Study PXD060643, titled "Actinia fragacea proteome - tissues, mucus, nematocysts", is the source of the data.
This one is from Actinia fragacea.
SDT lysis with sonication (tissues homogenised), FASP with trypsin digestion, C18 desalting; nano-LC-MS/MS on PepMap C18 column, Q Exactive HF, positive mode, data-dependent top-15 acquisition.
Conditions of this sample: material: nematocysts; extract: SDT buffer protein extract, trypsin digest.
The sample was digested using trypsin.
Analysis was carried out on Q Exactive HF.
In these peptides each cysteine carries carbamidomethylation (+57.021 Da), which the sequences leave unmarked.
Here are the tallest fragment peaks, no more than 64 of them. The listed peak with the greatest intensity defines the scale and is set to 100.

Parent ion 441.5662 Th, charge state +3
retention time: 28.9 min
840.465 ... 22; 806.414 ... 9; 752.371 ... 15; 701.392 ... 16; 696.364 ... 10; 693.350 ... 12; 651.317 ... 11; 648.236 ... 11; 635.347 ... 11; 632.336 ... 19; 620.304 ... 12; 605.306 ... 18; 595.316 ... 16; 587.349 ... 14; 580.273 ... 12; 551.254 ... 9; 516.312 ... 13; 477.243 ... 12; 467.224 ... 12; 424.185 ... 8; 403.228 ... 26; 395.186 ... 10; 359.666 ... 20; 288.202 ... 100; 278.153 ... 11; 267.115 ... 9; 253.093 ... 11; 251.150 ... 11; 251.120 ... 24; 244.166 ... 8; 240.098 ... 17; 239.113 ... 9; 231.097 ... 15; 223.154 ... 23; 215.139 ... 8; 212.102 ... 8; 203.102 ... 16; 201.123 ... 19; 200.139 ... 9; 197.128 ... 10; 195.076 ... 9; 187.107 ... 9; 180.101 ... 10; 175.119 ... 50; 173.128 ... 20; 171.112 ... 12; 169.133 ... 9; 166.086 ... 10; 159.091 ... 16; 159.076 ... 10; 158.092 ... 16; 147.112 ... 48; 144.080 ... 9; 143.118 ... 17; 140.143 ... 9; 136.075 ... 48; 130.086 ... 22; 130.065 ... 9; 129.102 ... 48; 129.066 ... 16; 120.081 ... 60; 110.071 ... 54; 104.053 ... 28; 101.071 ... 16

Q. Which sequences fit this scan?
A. QQIDHNALDLR, almost certain

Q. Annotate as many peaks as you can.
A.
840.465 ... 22 ?; 806.414 ... 9 ?; 752.371 ... 15 ?; 701.392 ... 16 y6; 696.364 ... 10 ?; 693.350 ... 12 ?; 651.317 ... 11 ?; 648.236 ... 11 ?; 635.347 ... 11 ?; 632.336 ... 19 ?; 620.304 ... 12 ?; 605.306 ... 18 ?; 595.316 ... 16 ?; 587.349 ... 14 y5; 580.273 ... 12 ?; 551.254 ... 9 ?; 516.312 ... 13 y4; 477.243 ... 12 y8++; 467.224 ... 12 b4-H2O; 424.185 ... 8 ?; 403.228 ... 26 y3; 395.186 ... 10 b7-H2O++; 359.666 ... 20 b6-H2O++; 288.202 ... 100 y2; 278.153 ... 11 ?; 267.115 ... 9 ?; 253.093 ... 11 ?; 251.150 ... 11 ?; 251.120 ... 24 ?; 244.166 ... 8 ?; 240.098 ... 17 b2-NH3; 239.113 ... 9 b2-H2O; 231.097 ... 15 ?; 223.154 ... 23 ?; 215.139 ... 8 ?; 212.102 ... 8 ?; 203.102 ... 16 ?; 201.123 ... 19 ?; 200.139 ... 9 ?; 197.128 ... 10 ?; 195.076 ... 9 ?; 187.107 ... 9 ?; 180.101 ... 10 ?; 175.119 ... 50 y1; 173.128 ... 20 ?; 171.112 ... 12 ?; 169.133 ... 9 ?; 166.086 ... 10 ?; 159.091 ... 16 ?; 159.076 ... 10 ?; 158.092 ... 16 y1-NH3; 147.112 ... 48 ?; 144.080 ... 9 ?; 143.118 ... 17 ?; 140.143 ... 9 ?; 136.075 ... 48 ?; 130.086 ... 22 ?; 130.065 ... 9 ?; 129.102 ... 48 ?; 129.066 ... 16 ?; 120.081 ... 60 ?; 110.071 ... 54 imm(H); 104.053 ... 28 ?; 101.071 ... 16 a1

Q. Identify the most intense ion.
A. That peak, m/z 288.202, is y2: the last 2 residues (LR), charge 1+.